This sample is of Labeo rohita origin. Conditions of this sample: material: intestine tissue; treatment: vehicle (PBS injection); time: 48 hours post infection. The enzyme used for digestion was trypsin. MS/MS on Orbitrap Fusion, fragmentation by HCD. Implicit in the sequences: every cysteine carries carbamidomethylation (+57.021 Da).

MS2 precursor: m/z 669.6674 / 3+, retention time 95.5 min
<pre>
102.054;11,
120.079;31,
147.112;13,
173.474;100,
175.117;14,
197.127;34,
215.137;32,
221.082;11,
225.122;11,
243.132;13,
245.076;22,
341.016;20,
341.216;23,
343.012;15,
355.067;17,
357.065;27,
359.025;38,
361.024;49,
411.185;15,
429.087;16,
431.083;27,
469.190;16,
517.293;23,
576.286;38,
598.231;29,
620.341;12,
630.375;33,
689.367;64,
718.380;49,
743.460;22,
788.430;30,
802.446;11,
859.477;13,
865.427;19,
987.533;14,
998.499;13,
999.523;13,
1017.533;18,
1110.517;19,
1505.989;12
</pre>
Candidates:
1. EIADMTESLGTAVISQWR [0.90]
Modifications: none | Calculated mass: 2005.9779 Da | Error: +1.2 ppm | Intensity explained: 28% | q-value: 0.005 | Observed mass: 2005.980 Da | Order not shown by the fragments: E1-I2, A3-L9, G10-T11, S15-W17
Annotation:
<pre>
102.054;11 a1,
120.079;31 ?,
147.112;13 ?,
173.474;100 ?,
175.117;14 y1,
197.127;34 ?,
215.137;32 a2,
221.082;11 ?,
225.122;11 b2-H2O,
243.132;13 b2,
245.076;22 ?,
341.016;20 ?,
341.216;23 ?,
343.012;15 ?,
355.067;17 ?,
357.065;27 ?,
359.025;38 ?,
361.024;49 ?,
411.185;15 b4-H2O,
429.087;16 ?,
431.083;27 ?,
469.190;16 ?,
517.293;23 ?,
576.286;38 y4,
598.231;29 ?,
620.341;12 ?,
630.375;33 ?,
689.367;64 y5,
718.380;49 ?,
743.460;22 ?,
788.430;30 y6,
802.446;11 ?,
859.477;13 y7,
865.427;19 ?,
987.533;14 ?,
998.499;13 ?,
999.523;13 y9-H2O,
1017.533;18 y9,
1110.517;19 ?,
1505.989;12 ?
</pre>